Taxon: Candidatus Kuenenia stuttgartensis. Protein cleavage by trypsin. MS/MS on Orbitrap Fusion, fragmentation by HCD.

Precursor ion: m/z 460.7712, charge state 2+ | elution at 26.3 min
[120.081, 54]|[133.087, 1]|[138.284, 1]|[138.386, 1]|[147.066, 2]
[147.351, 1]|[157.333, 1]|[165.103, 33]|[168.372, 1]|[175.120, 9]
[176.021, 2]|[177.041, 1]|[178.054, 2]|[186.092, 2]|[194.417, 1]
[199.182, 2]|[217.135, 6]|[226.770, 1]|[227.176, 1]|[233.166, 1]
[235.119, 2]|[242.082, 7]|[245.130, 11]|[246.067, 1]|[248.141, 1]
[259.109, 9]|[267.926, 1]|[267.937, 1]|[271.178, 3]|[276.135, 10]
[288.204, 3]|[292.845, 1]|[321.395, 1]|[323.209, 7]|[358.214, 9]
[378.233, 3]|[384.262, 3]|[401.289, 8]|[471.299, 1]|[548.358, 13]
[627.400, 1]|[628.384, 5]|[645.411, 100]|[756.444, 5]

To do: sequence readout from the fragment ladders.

The precursor's neutral mass is 919.528 Da, given m/z 460.7712 and charge 2+.

y-ion ladder, read starting at the C-terminus, from H2O plus a proton (19.018):
y1 175.120: +156.102 = R
y2 288.204: +113.084 = L/I
y3 401.289: +113.085 = L/I
y4 548.358: +147.069 = F
y5 645.411: +97.053 = P
Mass difference, last y ion to MH+: 275.12 = tentatively F + Q, or K + M(+15.99), order unknown

What the steps support is <gap 275.12>PFLLR; they leave the rest open. L is written for L/I.

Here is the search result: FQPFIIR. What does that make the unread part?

FQ weighs 275.127, for the gap of 275.12.
Whole peptide: calculated 919.528 Da, measured 919.528.

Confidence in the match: 0.99
Peaks accounted for:
175.120: y1
288.204: y2
401.289: y3
548.358: y4
645.411: y5
323.209: y5++
276.135: b2
271.178: y2-NH3
384.262: y3-NH3
628.384: y5-NH3
756.444: y6-NH3
259.109: b2-NH3
248.141: a2
199.182: int(II-CO)
217.135: int(PF-CO)
227.176: int(II)
245.130: int(PF)
358.214: int(PFI)
471.299: int(PFII)
120.081: imm. F